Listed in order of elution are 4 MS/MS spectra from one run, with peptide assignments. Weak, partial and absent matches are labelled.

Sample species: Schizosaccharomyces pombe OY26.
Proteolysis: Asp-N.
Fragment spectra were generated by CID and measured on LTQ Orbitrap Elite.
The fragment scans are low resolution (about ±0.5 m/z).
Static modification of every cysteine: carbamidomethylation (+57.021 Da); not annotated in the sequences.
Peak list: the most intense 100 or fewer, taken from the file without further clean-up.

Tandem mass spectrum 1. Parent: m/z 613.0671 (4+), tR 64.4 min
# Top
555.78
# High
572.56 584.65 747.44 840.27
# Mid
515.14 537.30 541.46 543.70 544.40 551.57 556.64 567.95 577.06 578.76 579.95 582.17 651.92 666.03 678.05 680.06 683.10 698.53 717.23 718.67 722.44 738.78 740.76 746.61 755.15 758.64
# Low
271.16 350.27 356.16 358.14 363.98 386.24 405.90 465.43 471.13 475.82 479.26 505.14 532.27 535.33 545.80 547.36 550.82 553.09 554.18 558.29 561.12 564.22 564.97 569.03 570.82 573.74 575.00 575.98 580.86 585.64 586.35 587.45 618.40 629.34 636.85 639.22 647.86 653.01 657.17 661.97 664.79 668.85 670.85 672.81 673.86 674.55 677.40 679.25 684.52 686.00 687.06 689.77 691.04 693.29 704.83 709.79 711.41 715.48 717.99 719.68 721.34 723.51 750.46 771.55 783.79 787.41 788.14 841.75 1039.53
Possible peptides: unassigned
Measured neutral mass: 2448.239 Da

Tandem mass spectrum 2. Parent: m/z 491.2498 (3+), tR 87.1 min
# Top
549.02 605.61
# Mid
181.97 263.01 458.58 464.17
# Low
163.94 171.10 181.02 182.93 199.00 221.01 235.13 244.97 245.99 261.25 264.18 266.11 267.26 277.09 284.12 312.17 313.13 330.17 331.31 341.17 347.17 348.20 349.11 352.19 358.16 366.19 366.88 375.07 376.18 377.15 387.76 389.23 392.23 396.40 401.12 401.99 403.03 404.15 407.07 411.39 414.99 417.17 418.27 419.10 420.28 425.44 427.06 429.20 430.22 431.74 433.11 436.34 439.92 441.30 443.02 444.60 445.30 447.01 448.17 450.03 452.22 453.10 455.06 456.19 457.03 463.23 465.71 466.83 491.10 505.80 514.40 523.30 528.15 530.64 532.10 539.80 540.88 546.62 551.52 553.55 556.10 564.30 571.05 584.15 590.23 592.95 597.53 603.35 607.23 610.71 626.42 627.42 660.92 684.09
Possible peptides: {"DM(ox)IFASFIRRAE": "90%"}
Elemental formula: C65H102N18O19S; Precursor mass error: -0.9 ppm; Explained intensity: 66%; Protein: Pyruvate kinase (pyk1, Q10208); Measured neutral mass: 1470.728 Da
Fragment annotation:
b2 263.01
b3 376.18
y7++ 439.92
y11+++ 453.10
y9++ 549.02
y10++ 605.61

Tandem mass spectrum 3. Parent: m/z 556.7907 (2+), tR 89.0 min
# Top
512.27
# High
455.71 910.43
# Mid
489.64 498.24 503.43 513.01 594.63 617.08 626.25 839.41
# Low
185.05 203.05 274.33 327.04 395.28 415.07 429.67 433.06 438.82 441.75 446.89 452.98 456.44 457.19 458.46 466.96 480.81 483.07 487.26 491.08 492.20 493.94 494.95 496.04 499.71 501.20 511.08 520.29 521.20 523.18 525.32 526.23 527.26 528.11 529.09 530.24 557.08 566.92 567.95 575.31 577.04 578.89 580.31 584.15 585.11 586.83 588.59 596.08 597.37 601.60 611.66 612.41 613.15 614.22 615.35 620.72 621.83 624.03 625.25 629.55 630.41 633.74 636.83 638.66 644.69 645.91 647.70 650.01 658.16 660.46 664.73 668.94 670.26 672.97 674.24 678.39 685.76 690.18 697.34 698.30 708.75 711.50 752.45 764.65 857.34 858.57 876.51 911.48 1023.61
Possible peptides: {"DTFHPLQALA": "90%"}
Elemental formula: C51H77N13O15; Precursor mass error: +0.6 ppm; Explained intensity: 54%; Protein: Ornithine carbamoyltransferase, mitochondrial (arg3, P31317); Measured neutral mass: 1111.567 Da
Fragment annotation:
b8++ 455.71
y5-NH3 498.24
b4 501.20
b9-H2O++ 503.43
b9++ 512.27
y6 612.41
b6 711.50
b7 839.41
b8 910.43
b8 isotope 911.48

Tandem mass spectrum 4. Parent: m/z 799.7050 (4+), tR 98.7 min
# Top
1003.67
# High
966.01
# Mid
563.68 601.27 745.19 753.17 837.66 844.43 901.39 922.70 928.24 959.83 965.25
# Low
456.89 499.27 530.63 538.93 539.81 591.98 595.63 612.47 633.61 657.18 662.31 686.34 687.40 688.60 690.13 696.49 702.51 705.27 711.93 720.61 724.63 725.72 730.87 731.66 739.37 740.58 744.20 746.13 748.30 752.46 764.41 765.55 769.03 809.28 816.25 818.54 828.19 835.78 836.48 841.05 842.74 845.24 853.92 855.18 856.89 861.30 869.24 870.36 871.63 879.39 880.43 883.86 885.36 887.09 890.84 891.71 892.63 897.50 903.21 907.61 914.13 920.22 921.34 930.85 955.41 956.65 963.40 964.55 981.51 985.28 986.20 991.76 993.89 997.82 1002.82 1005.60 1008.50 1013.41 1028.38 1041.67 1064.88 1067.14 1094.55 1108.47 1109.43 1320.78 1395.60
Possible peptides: {"DISGRIRRGPAPLNLAIPAYTFEGSKIIIG": "90%"}
Elemental formula: C145H239N41O40; Precursor mass error: -0.6 ppm; Explained intensity: 50%; Protein: Cytochrome b-c1 complex subunit Rieske, mitochondrial (rip1, Q09154); Measured neutral mass: 3194.791 Da
Fragment annotation:
b17+++ 601.27
y7 687.40
b14++ 752.46
b16++ 844.43
b17++ 901.39
b26+++ 928.24
b27+++ 966.01
b28+++ 1003.67